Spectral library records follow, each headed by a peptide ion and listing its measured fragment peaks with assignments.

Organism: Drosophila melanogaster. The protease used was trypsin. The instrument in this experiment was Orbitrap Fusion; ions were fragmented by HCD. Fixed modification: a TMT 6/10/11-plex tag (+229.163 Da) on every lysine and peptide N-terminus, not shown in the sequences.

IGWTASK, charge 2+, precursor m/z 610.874
m/z: 136.076 I: 1
m/z: 159.092 I: 1 ion: Imm-W
m/z: 173.150 I: 3
m/z: 175.119 I: 1
m/z: 175.156 I: 2
m/z: 176.160 I: 5
m/z: 186.153 I: 3
m/z: 188.160 I: 5
m/z: 229.167 I: 2
m/z: 229.186 I: 2
m/z: 230.170 I: 100 ion: whole tag
m/z: 244.108 I: 2 ion: int GW
m/z: 248.181 I: 2
m/z: 313.244 I: 1
m/z: 315.259 I: 34 ion: a_1
m/z: 330.270 I: 1
m/z: 343.254 I: 32 ion: b_1
m/z: 345.156 I: 1 ion: int GWT
m/z: 372.281 I: 1 ion: a_2
m/z: 376.276 I: 21 ion: y_1
m/z: 400.276 I: 22 ion: b_2
m/z: 463.308 I: 23 ion: y_2
m/z: 534.345 I: 24 ion: y_3
m/z: 558.360 I: 17 ion: a_3
m/z: 578.879 I: 2
m/z: 586.355 I: 20 ion: b_3
m/z: 588.861 I: 7
m/z: 591.366 I: 2
m/z: 595.869 I: 1
m/z: 601.869 I: 7 ion: precursor-H2O^2
m/z: 617.381 I: 2 ion: y_4-H2O
m/z: 635.393 I: 35 ion: y_4
m/z: 643.377 I: 3
m/z: 659.408 I: 4 ion: a_4
m/z: 669.393 I: 2 ion: b_4-H2O
m/z: 687.403 I: 16 ion: b_4
m/z: 703.310 I: 1
m/z: 714.415 I: 1
m/z: 720.368 I: 2
m/z: 721.368 I: 3
m/z: 723.377 I: 2
m/z: 730.445 I: 3 ion: a_5
m/z: 740.430 I: 2 ion: b_5-H2O
m/z: 758.440 I: 11 ion: b_5
m/z: 817.477 I: 2 ion: a_6
m/z: 821.473 I: 13 ion: y_5
m/z: 834.469 I: 2
m/z: 845.472 I: 8 ion: b_6
m/z: 860.484 I: 3 ion: y_6-H2O
m/z: 863.483 I: 8
m/z: 877.493 I: 1
m/z: 878.494 I: 63 ion: y_6
m/z: 906.489 I: 1
m/z: 910.507 I: 1
m/z: 991.578 I: 17
m/z: 1018.589 I: 1
m/z: 1019.586 I: 2
m/z: 1021.594 I: 1
m/z: 1033.590 I: 1
m/z: 1044.605 I: 2
m/z: 1045.601 I: 4
m/z: 1062.615 I: 41
m/z: 1063.615 I: 69
m/z: 1065.622 I: 46
Confidence in the match: very high, 99%

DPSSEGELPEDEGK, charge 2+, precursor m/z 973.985
m/z: 138.055 I: 32
m/z: 145.049 I: 8
m/z: 163.060 I: 10
m/z: 168.065 I: 8
m/z: 173.390 I: 4
m/z: 175.119 I: 12
m/z: 176.160 I: 7
m/z: 186.076 I: 6
m/z: 188.159 I: 6
m/z: 204.086 I: 17
m/z: 230.170 I: 76 ion: whole tag
m/z: 248.181 I: 8
m/z: 254.113 I: 3
m/z: 273.212 I: 25
m/z: 322.187 I: 4
m/z: 345.197 I: 100 ion: b_1
m/z: 376.275 I: 20 ion: y_1
m/z: 433.296 I: 36 ion: y_2
m/z: 442.249 I: 3 ion: b_2
m/z: 501.287 I: 6 ion: a_3
m/z: 529.282 I: 8 ion: b_3
m/z: 544.328 I: 9 ion: y_3-H2O
m/z: 562.339 I: 44 ion: y_3
m/z: 587.230 I: 8 ion: int PSSEGE
m/z: 588.318 I: 5 ion: a_4
m/z: 616.313 I: 8 ion: b_4
m/z: 672.319 I: 5
m/z: 677.366 I: 20 ion: y_4
m/z: 680.849 I: 6
m/z: 689.363 I: 6
m/z: 700.315 I: 5
m/z: 717.361 I: 9 ion: a_5
m/z: 730.378 I: 4
m/z: 730.881 I: 9
m/z: 745.358 I: 16 ion: b_5
m/z: 746.334 I: 5
m/z: 748.344 I: 5
m/z: 790.400 I: 14
m/z: 790.902 I: 31
m/z: 802.377 I: 10 ion: b_6
m/z: 806.409 I: 6 ion: y_5
m/z: 885.453 I: 5 ion: y_6-H2O
m/z: 892.443 I: 5
m/z: 903.424 I: 10 ion: a_7
m/z: 903.463 I: 94 ion: y_6
m/z: 931.420 I: 61 ion: b_7
m/z: 964.976 I: 5 ion: precursor-H2O^2
m/z: 965.479 I: 8 ion: precursor-H2O^2+i
m/z: 1016.498 I: 4
m/z: 1016.555 I: 18
m/z: 1044.503 I: 30 ion: b_8
m/z: 1202.609 I: 17 ion: y_9
m/z: 1270.596 I: 3 ion: b_10
m/z: 1376.711 I: 4
m/z: 1385.625 I: 13 ion: b_11
m/z: 1418.688 I: 6 ion: y_11
m/z: 1445.642 I: 5
m/z: 1447.654 I: 3
m/z: 1514.670 I: 4 ion: b_12
m/z: 1579.795 I: 6
m/z: 1580.798 I: 10
m/z: 1584.755 I: 3 ion: y_13-H2O
m/z: 1602.766 I: 29 ion: y_13
m/z: 1789.833 I: 12
Confidence in the match: very high, 99%

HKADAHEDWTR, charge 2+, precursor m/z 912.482
m/z: 138.055 I: 3
m/z: 158.092 I: 3 ion: y_1-NH3
m/z: 158.136 I: 3
m/z: 173.149 I: 3
m/z: 175.119 I: 24 ion: y_1
m/z: 176.160 I: 4
m/z: 188.159 I: 5
m/z: 230.170 I: 51 ion: whole tag
m/z: 232.140 I: 5
m/z: 248.180 I: 15
m/z: 259.140 I: 3 ion: y_2-NH3
m/z: 276.166 I: 4 ion: y_2
m/z: 339.233 I: 5 ion: a_1
m/z: 367.228 I: 9 ion: b_1
m/z: 376.275 I: 4
m/z: 453.172 I: 5 ion: int DAHE
m/z: 455.778 I: 8
m/z: 462.245 I: 56 ion: y_3
m/z: 544.329 I: 5 ion: int KAD
m/z: 545.830 I: 3
m/z: 559.827 I: 5 ion: b_6^2
m/z: 577.272 I: 14 ion: y_4
m/z: 624.348 I: 4 ion: b_7^2
m/z: 681.861 I: 14 ion: b_8^2
m/z: 696.492 I: 5 ion: a_2
m/z: 706.314 I: 3 ion: y_5
m/z: 724.486 I: 17 ion: b_2
m/z: 729.370 I: 4 ion: y_10^2
m/z: 729.871 I: 4 ion: y_10^2+i
m/z: 752.425 I: 3
m/z: 753.423 I: 5
m/z: 755.431 I: 3
m/z: 760.903 I: 4
m/z: 767.529 I: 3 ion: a_3
m/z: 795.523 I: 12 ion: b_3
m/z: 813.533 I: 8
m/z: 833.916 I: 4
m/z: 843.374 I: 6 ion: y_6
m/z: 880.498 I: 6
m/z: 882.465 I: 5
m/z: 897.383 I: 5 ion: y_7-NH3
m/z: 903.476 I: 5 ion: precursor-H2O^2
m/z: 903.972 I: 8 ion: precursor-NH3^2
m/z: 909.550 I: 4
m/z: 910.550 I: 66 ion: b_4
m/z: 914.411 I: 100 ion: y_7
m/z: 981.587 I: 5 ion: b_5
m/z: 983.433 I: 4
m/z: 996.492 I: 3
m/z: 1011.426 I: 4 ion: y_8-H2O
m/z: 1012.413 I: 5 ion: y_8-NH3
m/z: 1029.438 I: 16 ion: y_8
m/z: 1100.473 I: 9 ion: y_9
m/z: 1118.646 I: 4 ion: b_6
m/z: 1205.582 I: 4
m/z: 1207.599 I: 4
m/z: 1362.715 I: 12 ion: b_8
m/z: 1457.729 I: 5 ion: y_10
m/z: 1594.798 I: 5
m/z: 1648.804 I: 4
m/z: 1651.814 I: 4
m/z: 1665.825 I: 8
m/z: 1666.827 I: 17
m/z: 1668.834 I: 13
Confidence in the match: very high, 99%

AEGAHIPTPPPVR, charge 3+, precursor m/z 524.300
m/z: 136.076 I: 2
m/z: 158.092 I: 3 ion: y_1-NH3
m/z: 171.113 I: 8 ion: int PT-CO
m/z: 175.119 I: 17 ion: y_1
m/z: 181.097 I: 5 ion: int PT-H2O
m/z: 195.113 I: 2 ion: int PP
m/z: 197.128 I: 4 ion: int PV
m/z: 199.108 I: 5 ion: int PT
m/z: 230.170 I: 23 ion: whole tag
m/z: 234.650 I: 5 ion: y_4^2
m/z: 248.181 I: 4
m/z: 271.176 I: 2
m/z: 273.212 I: 2 ion: a_1
m/z: 283.176 I: 16 ion: y_5^2
m/z: 301.207 I: 4 ion: b_1
m/z: 317.202 I: 2
m/z: 326.192 I: 2
m/z: 334.190 I: 19
m/z: 339.166 I: 2
m/z: 348.187 I: 21 ion: b_5^2
m/z: 354.213 I: 4 ion: y_3-NH3
m/z: 371.240 I: 6 ion: y_3
m/z: 376.275 I: 17
m/z: 391.234 I: 3 ion: int PPPV
m/z: 408.187 I: 5
m/z: 408.260 I: 6
m/z: 416.270 I: 2
m/z: 430.250 I: 6 ion: b_2
m/z: 433.297 I: 3
m/z: 442.322 I: 2
m/z: 451.266 I: 9 ion: y_4-NH3
m/z: 459.312 I: 11
m/z: 468.293 I: 15 ion: y_4
m/z: 473.328 I: 4
m/z: 487.271 I: 20 ion: b_3
m/z: 487.307 I: 2
m/z: 489.360 I: 3
m/z: 505.315 I: 3
m/z: 514.318 I: 2
m/z: 516.314 I: 4
m/z: 517.318 I: 4
m/z: 530.313 I: 26 ion: a_4
m/z: 531.296 I: 5
m/z: 548.319 I: 13 ion: y_5-NH3
m/z: 558.308 I: 100 ion: b_4
m/z: 565.345 I: 35 ion: y_5
m/z: 587.335 I: 3
m/z: 622.368 I: 2
m/z: 628.361 I: 4
m/z: 660.339 I: 5
m/z: 661.343 I: 9
m/z: 666.393 I: 5 ion: y_6
m/z: 667.371 I: 15 ion: a_5
m/z: 676.377 I: 2
m/z: 695.367 I: 32 ion: b_5
m/z: 719.419 I: 7
m/z: 732.417 I: 2
m/z: 745.435 I: 8 ion: y_7-H2O
m/z: 759.407 I: 3
m/z: 760.412 I: 7
m/z: 763.446 I: 48 ion: y_7
m/z: 808.451 I: 2 ion: b_6
m/z: 889.479 I: 3
m/z: 890.479 I: 6
Confidence in the match: very high, 99%